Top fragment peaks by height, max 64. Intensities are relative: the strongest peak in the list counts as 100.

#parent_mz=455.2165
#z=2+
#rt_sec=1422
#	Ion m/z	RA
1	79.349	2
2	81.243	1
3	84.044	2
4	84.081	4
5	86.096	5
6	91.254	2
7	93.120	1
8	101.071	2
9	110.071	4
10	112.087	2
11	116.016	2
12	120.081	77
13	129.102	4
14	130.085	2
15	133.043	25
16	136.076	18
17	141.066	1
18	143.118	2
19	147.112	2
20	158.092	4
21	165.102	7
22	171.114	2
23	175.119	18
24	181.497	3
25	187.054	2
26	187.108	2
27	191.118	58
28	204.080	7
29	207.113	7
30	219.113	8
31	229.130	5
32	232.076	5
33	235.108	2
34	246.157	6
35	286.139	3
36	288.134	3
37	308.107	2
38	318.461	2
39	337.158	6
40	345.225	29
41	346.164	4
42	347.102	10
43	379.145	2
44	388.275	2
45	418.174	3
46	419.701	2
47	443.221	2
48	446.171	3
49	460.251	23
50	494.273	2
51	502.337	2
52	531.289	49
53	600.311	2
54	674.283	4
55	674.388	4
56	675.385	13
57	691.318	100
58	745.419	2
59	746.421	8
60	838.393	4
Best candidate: AFC[Carbamidomethyl]ADVAR [secure]
PTMs: carbamidomethylation on C3
Molecular formula: C38H60N12O12S
Theoretical neutral mass: 908.4174 Da
Precursor error: +1.1 ppm
Explained intensity: 79%
Backbone bonds with an ion: 7 of 7
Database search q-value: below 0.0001
Species: Toxoplasma gondii
Neutral mass: 908.418 Da
Matched peaks:
175.12 y1
246.16 y2
345.23 y3
460.25 y4
531.29 y5
691.32 y6
346.16 y6(2+)
838.39 y7
419.70 y7(2+)
219.11 b2
379.15 b3
158.09 y1-NH3
229.13 y2-NH3
443.22 y4-NH3
337.16 y6-H2O(2+)
191.12 a2
143.12 internal VA-CO
171.11 internal VA
204.08 internal C[Carbamidomethyl]A-CO
232.08 internal C[Carbamidomethyl]A
286.14 internal ADV
308.11 internal FC[Carbamidomethyl]
347.10 internal C[Carbamidomethyl]AD
446.17 internal C[Carbamidomethyl]ADV
112.09 imm. R-NH3
120.08 imm. F
133.04 imm. C(cam)

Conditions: The sample was taken from Toxoplasma gondii ME49. Conditions of this sample: strain: ME49; extract: in-gel tryptic digest. Enzyme: trypsin. Spectrometer: Orbitrap Eclipse.